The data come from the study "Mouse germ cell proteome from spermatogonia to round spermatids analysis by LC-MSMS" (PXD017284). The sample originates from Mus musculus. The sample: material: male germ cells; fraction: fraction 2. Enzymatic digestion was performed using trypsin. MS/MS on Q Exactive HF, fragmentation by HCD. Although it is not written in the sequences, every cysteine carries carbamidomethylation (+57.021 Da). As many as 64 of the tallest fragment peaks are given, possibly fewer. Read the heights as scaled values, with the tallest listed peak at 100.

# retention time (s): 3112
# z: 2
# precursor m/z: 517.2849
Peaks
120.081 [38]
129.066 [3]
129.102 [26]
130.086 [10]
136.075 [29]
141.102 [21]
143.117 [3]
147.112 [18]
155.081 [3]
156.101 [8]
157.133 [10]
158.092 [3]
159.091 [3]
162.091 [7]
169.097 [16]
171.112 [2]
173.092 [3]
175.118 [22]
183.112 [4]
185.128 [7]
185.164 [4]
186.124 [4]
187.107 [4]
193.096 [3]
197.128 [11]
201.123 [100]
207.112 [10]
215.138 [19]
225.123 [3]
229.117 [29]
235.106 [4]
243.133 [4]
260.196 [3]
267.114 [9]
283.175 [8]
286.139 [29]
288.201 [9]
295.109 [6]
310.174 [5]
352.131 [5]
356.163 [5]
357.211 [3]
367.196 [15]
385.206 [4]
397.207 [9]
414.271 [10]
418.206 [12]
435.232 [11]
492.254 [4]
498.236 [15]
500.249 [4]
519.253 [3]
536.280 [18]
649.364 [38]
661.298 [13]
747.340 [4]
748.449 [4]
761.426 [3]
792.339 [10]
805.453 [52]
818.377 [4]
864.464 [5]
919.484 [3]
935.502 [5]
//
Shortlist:
* DIGVITPYR - 0.99
Mods: none
Chemical formula: C47H76N12O14
Error: -5.0 ppm
Explained intensity: 53%
Bond coverage: 6 of 8
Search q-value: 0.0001
Precursor neutral mass: 1032.555 Da
Order taken from the database: D1-I2, P7-Y8
Fragment matches:
y1 +R: 175.12
y3 +PY: 435.23
y4 +T: 536.28
y5 +I: 649.36
y7 +GV: 805.45
b2 +DI: 229.12
b3 +G: 286.14
b4 +V: 385.21
y1-NH3: 158.09
y3-NH3: 418.21
y4-NH3: 519.25
b4-H2O: 367.20
a2: 201.12
a4: 357.21
internal-IG-CO: 143.12
internal-IG: 171.11
internal-IT-H2O: 197.13
internal-IT: 215.14
Y immonium: 136.08